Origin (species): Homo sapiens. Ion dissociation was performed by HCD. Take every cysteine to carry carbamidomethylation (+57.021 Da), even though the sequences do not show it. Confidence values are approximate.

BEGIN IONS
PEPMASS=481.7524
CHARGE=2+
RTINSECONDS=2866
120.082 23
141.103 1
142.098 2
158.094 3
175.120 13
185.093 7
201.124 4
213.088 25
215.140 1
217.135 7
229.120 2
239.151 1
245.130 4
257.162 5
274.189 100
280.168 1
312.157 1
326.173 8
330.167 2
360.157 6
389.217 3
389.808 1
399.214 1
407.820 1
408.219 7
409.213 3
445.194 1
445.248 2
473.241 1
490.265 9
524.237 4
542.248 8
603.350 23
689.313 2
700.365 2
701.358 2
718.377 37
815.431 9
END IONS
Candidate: FPN[Deamidated]LTDVR (confidence 0.99)
Molecular formula: C43H67N11O14; From protein: Complement C2 (C2, P06681); Taxon: Homo sapiens; Observed mass: 961.490 Da; Residues the ladder does not order: none
Interpreted peaks: imm F = 120.082, y1-NH3+ = 158.094, y1+ = 175.120, internal-PN[Deamidated]-CO = 185.093, internal-N[Deamidated]L-CO = 201.124, internal-PN[Deamidated] = 213.088, internal-LT = 215.140, a2+ = 217.135, internal-N[Deamidated]L = 229.120, b2+ = 245.130, y2-NH3+ = 257.162, y2+ = 274.189, internal-N[Deamidated]LT-H2O = 312.157, internal-PN[Deamidated]L = 326.173, internal-N[Deamidated]LT = 330.167, b3+ = 360.157, y3+ = 389.217, y7-H2O++ = 399.214, y7++ = 408.219, internal-N[Deamidated]LTD = 445.194, a4+ = 445.248, b4+ = 473.241, y4+ = 490.265, internal-PN[Deamidated]LTD = 542.248, y5+ = 603.350, b6+ = 689.313, y6-H2O+ = 700.365, y6+ = 718.377, y7+ = 815.431